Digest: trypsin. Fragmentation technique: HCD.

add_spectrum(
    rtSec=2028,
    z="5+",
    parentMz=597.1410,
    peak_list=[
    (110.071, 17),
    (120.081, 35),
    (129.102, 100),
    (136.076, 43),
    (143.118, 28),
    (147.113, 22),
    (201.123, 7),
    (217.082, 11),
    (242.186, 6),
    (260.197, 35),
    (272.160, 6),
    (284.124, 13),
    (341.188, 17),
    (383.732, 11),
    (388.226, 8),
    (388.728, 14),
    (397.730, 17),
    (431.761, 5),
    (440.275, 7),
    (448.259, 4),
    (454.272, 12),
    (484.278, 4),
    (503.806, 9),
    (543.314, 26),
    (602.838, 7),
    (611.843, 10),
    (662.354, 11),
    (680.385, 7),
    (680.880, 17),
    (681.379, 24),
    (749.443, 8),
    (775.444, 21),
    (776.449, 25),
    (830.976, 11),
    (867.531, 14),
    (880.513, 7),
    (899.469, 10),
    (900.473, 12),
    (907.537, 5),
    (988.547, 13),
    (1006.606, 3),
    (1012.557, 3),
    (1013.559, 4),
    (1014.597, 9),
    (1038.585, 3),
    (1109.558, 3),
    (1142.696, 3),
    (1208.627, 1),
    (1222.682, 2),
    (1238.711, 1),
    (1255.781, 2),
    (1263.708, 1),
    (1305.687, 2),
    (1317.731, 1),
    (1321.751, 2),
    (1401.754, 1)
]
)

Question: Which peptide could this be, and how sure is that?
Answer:
- KTLSHNLLVSEVYNQLKFPVKPADLK [99%]

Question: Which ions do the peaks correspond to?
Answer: 147.113 is y1, 260.197 is y2, 543.314 is y5, 272.160 is y5^2, 867.531 is y8, 1014.597 is y9, 1142.696 is y10, 1255.781 is y11, 749.443 is y13^2, 830.976 is y14^2, 880.513 is y15^2, 988.547 is y17^2, 341.188 is b6^2, 397.730 is b7^2, 907.537 is b8, 454.272 is b8^2, 1006.606 is b9, 503.806 is b9^2, 1222.682 is b11, 611.843 is b11^2, 1321.751 is b12, 129.102 is y1-H2O, 242.186 is y2-H2O, 776.449 is b7-H2O, 388.728 is b7-H2O^2, 602.838 is b11-H2O^2, 201.123 is internal-LS, 217.082 is internal-SE, 284.124 is internal-PAD, 110.071 is imm. H, 120.081 is imm. F, 136.076 is imm. Y

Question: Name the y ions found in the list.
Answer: y1, y2, y5, y8, y9, y10, y11, y13, y14, y15 and y17.

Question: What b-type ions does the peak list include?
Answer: b6, b7, b8, b9, b11 and b12.

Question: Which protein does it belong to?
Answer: Cullin-4B (CUL4B, Q13620), residues 862 to 887.